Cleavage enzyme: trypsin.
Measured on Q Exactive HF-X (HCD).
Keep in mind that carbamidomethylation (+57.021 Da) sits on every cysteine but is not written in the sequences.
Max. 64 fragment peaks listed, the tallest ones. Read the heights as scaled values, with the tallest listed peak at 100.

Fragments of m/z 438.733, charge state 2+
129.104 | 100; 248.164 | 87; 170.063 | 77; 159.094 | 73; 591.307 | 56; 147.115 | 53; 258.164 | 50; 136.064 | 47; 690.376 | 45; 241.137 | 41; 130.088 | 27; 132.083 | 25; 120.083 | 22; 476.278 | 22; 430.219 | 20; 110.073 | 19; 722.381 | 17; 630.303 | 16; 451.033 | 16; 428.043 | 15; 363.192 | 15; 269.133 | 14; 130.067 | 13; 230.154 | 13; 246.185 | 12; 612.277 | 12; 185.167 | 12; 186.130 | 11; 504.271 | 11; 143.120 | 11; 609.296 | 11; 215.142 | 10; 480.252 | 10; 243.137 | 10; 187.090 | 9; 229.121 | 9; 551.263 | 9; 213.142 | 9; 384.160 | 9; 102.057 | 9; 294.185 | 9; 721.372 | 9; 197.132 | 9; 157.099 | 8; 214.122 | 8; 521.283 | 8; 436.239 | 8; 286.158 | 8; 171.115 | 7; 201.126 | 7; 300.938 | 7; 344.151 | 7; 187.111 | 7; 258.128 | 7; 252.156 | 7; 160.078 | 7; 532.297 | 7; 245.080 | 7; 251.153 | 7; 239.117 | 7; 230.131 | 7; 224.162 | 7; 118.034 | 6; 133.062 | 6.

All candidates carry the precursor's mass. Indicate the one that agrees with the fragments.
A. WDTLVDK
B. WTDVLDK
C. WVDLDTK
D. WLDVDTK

C
Matched b and y ion counts: 2 for A, 2 for B, 7 for C and 4 for D.

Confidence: 99%
Fragment matches:
| m/z | ion |
|---|---|
| 147.115 | y1 +K |
| 248.164 | y2 +T |
| 363.192 | y3 +D |
| 476.278 | y4 +L |
| 591.307 | y5 +D |
| 690.376 | y6 +V |
| 286.158 | b2 +WV |
| 129.104 | y1-H2O |
| 130.088 | y1-NH3 |
| 230.154 | y2-H2O |
| 230.131 | y4-NH3(2+) |
| 258.164 | a2 |
| 430.219 | parent-NH3(2+) |
| 344.151 | int DLD |
| 159.094 | imm. W |